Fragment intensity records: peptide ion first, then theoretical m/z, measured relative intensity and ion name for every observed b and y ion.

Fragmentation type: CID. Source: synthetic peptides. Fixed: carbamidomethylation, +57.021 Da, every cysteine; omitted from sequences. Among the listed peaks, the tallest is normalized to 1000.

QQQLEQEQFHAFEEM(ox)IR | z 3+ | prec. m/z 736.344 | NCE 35
moz:855.383 relInt:1000 ann:y_13 2+ / moz:790.862 relInt:573 ann:y_12 2+ / moz:911.925 relInt:421 ann:y_14 2+ / moz:726.832 relInt:370 ann:y_11 2+ /
moz:975.954 relInt:284 ann:y_15 2+ / moz:662.311 relInt:188 ann:y_10 2+ / moz:840.392 relInt:171 ann:y_6 / moz:524.748 relInt:140 ann:y_8 2+ /
moz:693.324 relInt:110 ann:y_5 / moz:598.282 relInt:85 ann:y_9 2+ / moz:564.281 relInt:80 ann:y_4 / moz:1048.488 relInt:50 ann:y_8 /
moz:627.310 relInt:41 ann:b_5 / moz:684.321 relInt:34 ann:b_11 2+ / moz:257.124 relInt:30 ann:b_2 / moz:435.238 relInt:28 ann:y_3 /
moz:498.267 relInt:28 ann:b_4 / moz:1195.556 relInt:20 ann:y_9 / moz:884.411 relInt:16 ann:b_7 / moz:648.802 relInt:15 ann:b_10 2+ /
moz:960.415 relInt:14 ann:b_15 2+ / moz:288.203 relInt:14 ann:y_2 / moz:385.183 relInt:12 ann:b_3 / moz:822.376 relInt:11 ann:b_13 2+ /
moz:1012.469 relInt:9 ann:b_8 / moz:1039.984 relInt:8 ann:y_16 2+ / moz:757.855 relInt:8 ann:b_12 2+ / moz:456.218 relInt:8 ann:y_7 2+ /
moz:755.368 relInt:7 ann:b_6 / moz:1016.957 relInt:5 ann:b_16 2+ / moz:347.165 relInt:4 ann:y_5 2+ / moz:1159.538 relInt:3 ann:b_9 /
moz:218.123 relInt:3 ann:y_3 2+ / moz:420.700 relInt:3 ann:y_6 2+ / moz:1323.615 relInt:3 ann:y_10

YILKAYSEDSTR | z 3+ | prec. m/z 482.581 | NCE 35
moz:585.787 relInt:1000 ann:b_10 2+ / moz:277.155 relInt:123 ann:b_2 / moz:363.199 relInt:72 ann:y_3 / moz:641.836 relInt:56 ann:y_11 2+ /
moz:528.751 relInt:32 ann:y_9 2+ / moz:607.268 relInt:21 ann:y_5 / moz:478.226 relInt:21 ann:y_4 / moz:542.271 relInt:20 ann:b_9 2+ /
moz:347.654 relInt:16 ann:y_6 2+ / moz:752.434 relInt:16 ann:b_6 / moz:694.300 relInt:16 ann:y_6 / moz:928.401 relInt:14 ann:y_8 /
moz:390.239 relInt:10 ann:b_3 / moz:839.466 relInt:10 ann:b_7 / moz:276.167 relInt:10 ann:y_2 / moz:420.237 relInt:8 ann:b_7 2+ /
moz:376.721 relInt:8 ann:b_6 2+ / moz:589.371 relInt:5 ann:b_5 / moz:175.119 relInt:5 ann:y_1 / moz:857.364 relInt:4 ann:y_7 /
moz:239.616 relInt:4 ann:y_4 2+ / moz:295.189 relInt:3 ann:b_5 2+ / moz:304.138 relInt:3 ann:y_5 2+ / moz:429.185 relInt:3 ann:y_7 2+ /
moz:968.509 relInt:3 ann:b_8 / moz:518.334 relInt:2 ann:b_4 / moz:259.670 relInt:1 ann:b_4 2+ / moz:636.311 relInt:1 ann:b_11 2+ /
moz:1083.536 relInt:1 ann:b_9 / moz:1056.496 relInt:1 ann:y_9 / moz:182.103 relInt:1 ann:y_3 2+ / moz:484.758 relInt:1 ann:b_8 2+

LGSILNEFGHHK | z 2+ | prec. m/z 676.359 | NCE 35
moz:868.406 relInt:1000 ann:y_7 / moz:981.490 relInt:727 ann:y_8 / moz:625.320 relInt:493 ann:y_5 / moz:1068.547 relInt:458 ann:b_10 /
moz:591.307 relInt:349 ann:y_10 2+ / moz:619.817 relInt:345 ann:y_11 2+ / moz:1205.606 relInt:338 ann:b_11 / moz:754.363 relInt:263 ann:y_6 /
moz:478.252 relInt:250 ann:y_4 / moz:603.307 relInt:241 ann:b_11 2+ / moz:284.172 relInt:170 ann:y_2 / moz:258.145 relInt:147 ann:b_3 /
moz:547.791 relInt:142 ann:y_9 2+ / moz:371.229 relInt:120 ann:b_4 / moz:491.249 relInt:116 ann:y_8 2+ / moz:421.231 relInt:110 ann:y_3 /
moz:484.313 relInt:70 ann:b_5 / moz:727.398 relInt:62 ann:b_7 / moz:874.467 relInt:58 ann:b_8 / moz:1094.574 relInt:47 ann:y_9 /
moz:598.356 relInt:40 ann:b_6 / moz:931.488 relInt:38 ann:b_9 / moz:434.707 relInt:27 ann:y_7 2+ / moz:1181.606 relInt:27 ann:y_10 /
moz:1238.628 relInt:16 ann:y_11

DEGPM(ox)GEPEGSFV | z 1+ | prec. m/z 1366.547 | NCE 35
moz:635.304 relInt:1000 ann:y_6 / moz:1122.477 relInt:562 ann:y_11 / moz:1249.468 relInt:388 ann:b_12 / moz:1102.399 relInt:287 ann:b_11 /
moz:1065.456 relInt:211 ann:y_10 / moz:732.250 relInt:185 ann:b_7 / moz:958.346 relInt:177 ann:b_9 / moz:1015.367 relInt:76 ann:b_10 /
moz:821.368 relInt:48 ann:y_8 / moz:1251.520 relInt:43 ann:y_12 / moz:546.186 relInt:29 ann:b_5 / moz:764.346 relInt:21 ann:y_7 /
moz:829.303 relInt:14 ann:b_8 / moz:603.208 relInt:10 ann:b_6 / moz:968.403 relInt:9 ann:y_9 / moz:538.251 relInt:4 ann:y_5 /
moz:409.208 relInt:2 ann:y_4 / moz:399.151 relInt:1 ann:b_4

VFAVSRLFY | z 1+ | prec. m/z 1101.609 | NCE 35
moz:660.383 relInt:1000 ann:b_6 / moz:920.535 relInt:871 ann:b_8 / moz:773.467 relInt:342 ann:b_7 / moz:685.367 relInt:176 ann:y_5 /
moz:855.472 relInt:156 ann:y_7 / moz:598.335 relInt:135 ann:y_4 / moz:318.181 relInt:100 ann:b_3 / moz:417.250 relInt:94 ann:b_4 /
moz:784.435 relInt:82 ann:y_6 / moz:1002.541 relInt:58 ann:y_8 / moz:504.282 relInt:38 ann:b_5 / moz:442.234 relInt:20 ann:y_3 /
moz:329.150 relInt:17 ann:y_2

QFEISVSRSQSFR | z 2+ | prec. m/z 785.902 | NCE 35
moz:583.817 relInt:1000 ann:y_10 2+ / moz:624.310 relInt:260 ann:y_5 / moz:1396.686 relInt:197 ann:b_12 / moz:721.873 relInt:135 ann:y_12 2+ /
moz:405.177 relInt:107 ann:b_3 / moz:625.312 relInt:81 ann:b_11 2+ / moz:537.278 relInt:77 ann:y_4 / moz:527.275 relInt:70 ann:y_9 2+ /
moz:947.495 relInt:61 ann:b_8 / moz:409.219 relInt:60 ann:y_3 / moz:1162.585 relInt:49 ann:b_10 / moz:483.759 relInt:48 ann:y_8 2+ /
moz:867.443 relInt:46 ann:y_7 / moz:698.846 relInt:46 ann:b_12 2+ / moz:322.187 relInt:45 ann:y_2 / moz:1034.526 relInt:41 ann:b_9 /
moz:1053.544 relInt:40 ann:y_9 / moz:704.361 relInt:37 ann:b_6 / moz:1249.617 relInt:37 ann:b_11 / moz:518.261 relInt:36 ann:b_4 /
moz:276.134 relInt:33 ann:b_2 / moz:966.512 relInt:28 ann:y_8 / moz:1166.628 relInt:27 ann:y_10 / moz:474.251 relInt:25 ann:b_8 2+ /
moz:605.293 relInt:23 ann:b_5 / moz:517.767 relInt:20 ann:b_9 2+ / moz:434.225 relInt:17 ann:y_7 2+ / moz:581.796 relInt:17 ann:b_10 2+ /
moz:1295.670 relInt:12 ann:y_11 / moz:1442.739 relInt:5 ann:y_12 / moz:791.393 relInt:5 ann:b_7

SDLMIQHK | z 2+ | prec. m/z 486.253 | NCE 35
moz:385.223 relInt:1000 ann:y_6 2+ / moz:525.314 relInt:512 ann:y_4 / moz:656.355 relInt:474 ann:y_5 / moz:825.392 relInt:319 ann:b_7 /
moz:316.150 relInt:300 ann:b_3 / moz:769.439 relInt:196 ann:y_6 / moz:447.191 relInt:189 ann:b_4 / moz:412.230 relInt:163 ann:y_3 /
moz:442.737 relInt:156 ann:y_7 2+ / moz:560.275 relInt:141 ann:b_5 / moz:147.113 relInt:106 ann:y_1 / moz:284.172 relInt:102 ann:y_2 /
moz:413.200 relInt:71 ann:b_7 2+ / moz:328.681 relInt:69 ann:y_5 2+ / moz:203.066 relInt:65 ann:b_2 / moz:688.333 relInt:30 ann:b_6 /
moz:884.466 relInt:15 ann:y_7 / moz:263.161 relInt:12 ann:y_4 2+

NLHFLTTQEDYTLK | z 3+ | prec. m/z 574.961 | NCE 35
moz:768.377 relInt:1000 ann:y_6 / moz:679.846 relInt:865 ann:y_11 2+ / moz:726.393 relInt:747 ann:b_6 / moz:639.335 relInt:477 ann:y_5 /
moz:499.245 relInt:467 ann:y_8 2+ / moz:896.436 relInt:449 ann:y_7 / moz:549.769 relInt:396 ann:y_9 2+ / moz:542.775 relInt:385 ann:b_9 2+ /
moz:478.253 relInt:384 ann:b_8 2+ / moz:260.197 relInt:288 ann:y_2 / moz:625.346 relInt:281 ann:b_5 / moz:448.722 relInt:218 ann:y_7 2+ /
moz:512.262 relInt:200 ann:b_4 / moz:524.308 relInt:188 ann:y_4 / moz:414.224 relInt:177 ann:b_7 2+ / moz:827.441 relInt:144 ann:b_7 /
moz:361.245 relInt:110 ann:y_3 / moz:600.288 relInt:103 ann:b_10 2+ / moz:363.700 relInt:95 ann:b_6 2+ / moz:788.886 relInt:94 ann:b_13 2+ /
moz:732.344 relInt:94 ann:b_12 2+ / moz:681.820 relInt:78 ann:b_11 2+ / moz:365.193 relInt:69 ann:b_3 / moz:748.375 relInt:62 ann:y_12 2+ /
moz:313.176 relInt:42 ann:b_5 2+ / moz:997.484 relInt:39 ann:y_8 / moz:955.500 relInt:35 ann:b_8 / moz:384.692 relInt:28 ann:y_6 2+ /
moz:804.917 relInt:23 ann:y_13 2+ / moz:183.100 relInt:22 ann:b_3 2+ / moz:228.134 relInt:15 ann:b_2 / moz:606.311 relInt:14 ann:y_10 2+ /
moz:320.171 relInt:13 ann:y_5 2+ / moz:1098.531 relInt:11 ann:y_9 / moz:1199.569 relInt:2 ann:b_10

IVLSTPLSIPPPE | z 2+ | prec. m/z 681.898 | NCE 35
moz:439.219 relInt:1000 ann:y_4 / moz:924.576 relInt:394 ann:b_9 / moz:849.472 relInt:182 ann:y_8 / moz:342.166 relInt:81 ann:y_3 /
moz:514.324 relInt:48 ann:b_5 / moz:245.113 relInt:42 ann:y_2 / moz:552.303 relInt:35 ann:y_5 / moz:639.335 relInt:31 ann:y_6 /
moz:1021.629 relInt:23 ann:b_10 / moz:811.492 relInt:23 ann:b_8 / moz:724.460 relInt:21 ann:b_7 / moz:1037.551 relInt:19 ann:y_10 /
moz:950.519 relInt:16 ann:y_9 / moz:326.244 relInt:12 ann:b_3 / moz:611.376 relInt:10 ann:b_6 / moz:1118.682 relInt:8 ann:b_11 /
moz:413.276 relInt:6 ann:b_4 / moz:752.419 relInt:4 ann:y_7 / moz:1150.635 relInt:4 ann:y_11 / moz:213.160 relInt:4 ann:b_2 /
moz:1215.735 relInt:3 ann:b_12 / moz:1249.704 relInt:1 ann:y_12

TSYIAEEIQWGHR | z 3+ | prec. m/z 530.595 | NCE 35
moz:701.349 relInt:1000 ann:y_11 2+ / moz:619.817 relInt:866 ann:y_10 2+ / moz:563.275 relInt:407 ann:y_9 2+ / moz:744.865 relInt:149 ann:y_12 2+ /
moz:352.150 relInt:50 ann:b_3 / moz:465.234 relInt:38 ann:b_4 / moz:189.087 relInt:32 ann:b_2 / moz:555.279 relInt:28 ann:y_4 /
moz:683.337 relInt:18 ann:y_5 / moz:369.199 relInt:17 ann:y_3 / moz:463.236 relInt:14 ann:y_7 2+ / moz:175.119 relInt:9 ann:y_1 /
moz:398.714 relInt:9 ann:y_6 2+ / moz:708.333 relInt:8 ann:b_12 2+ / moz:796.421 relInt:8 ann:y_6 / moz:794.357 relInt:8 ann:b_7 /
moz:312.178 relInt:7 ann:y_2 / moz:665.314 relInt:6 ann:b_6 / moz:925.464 relInt:4 ann:y_7 / moz:278.143 relInt:3 ann:y_4 2+ /
moz:536.271 relInt:3 ann:b_5 / moz:342.172 relInt:3 ann:y_5 2+ / moz:907.441 relInt:3 ann:b_8 / moz:185.103 relInt:2 ann:y_3 2+ /
moz:1035.499 relInt:2 ann:b_9 / moz:1125.544 relInt:1 ann:y_9 / moz:1054.506 relInt:1 ann:y_8 / moz:1221.579 relInt:1 ann:b_10 /
moz:156.593 relInt:1 ann:y_2 2+